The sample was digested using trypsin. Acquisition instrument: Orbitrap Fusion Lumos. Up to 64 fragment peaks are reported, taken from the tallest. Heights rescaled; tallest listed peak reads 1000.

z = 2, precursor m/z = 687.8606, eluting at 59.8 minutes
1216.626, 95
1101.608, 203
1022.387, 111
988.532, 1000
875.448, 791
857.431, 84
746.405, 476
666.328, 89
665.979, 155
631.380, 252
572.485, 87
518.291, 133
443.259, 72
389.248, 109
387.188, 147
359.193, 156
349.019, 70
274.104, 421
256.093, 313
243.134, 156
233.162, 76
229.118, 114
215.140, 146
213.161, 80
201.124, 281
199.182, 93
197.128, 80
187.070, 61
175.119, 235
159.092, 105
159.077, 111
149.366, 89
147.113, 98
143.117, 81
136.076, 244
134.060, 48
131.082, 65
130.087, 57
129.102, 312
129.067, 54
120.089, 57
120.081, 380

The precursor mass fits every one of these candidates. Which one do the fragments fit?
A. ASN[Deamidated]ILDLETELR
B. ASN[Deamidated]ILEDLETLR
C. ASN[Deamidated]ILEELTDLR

B
Matched b and y ions stand at 10 for A, 13 for B and 9 for C.

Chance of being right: 99%
Matched peaks: 131.082 [a2]; 159.077 [b2]; 175.119 [y1]; 197.128 [internal TL-H2O]; 201.124 [internal N[Deamidated]I-CO]; 215.140 [internal TL]; 229.118 [internal N[Deamidated]I]; 243.134 [internal LE]; 256.093 [b3-H2O]; 274.104 [b3]; 359.193 [a4]; 387.188 [b4]; 389.248 [y3]; 518.291 [y4]; 631.380 [y5]; 746.405 [y6]; 857.431 [b8]; 875.448 [y7]; 988.532 [y8]; 1101.608 [y9]; 1216.626 [y10]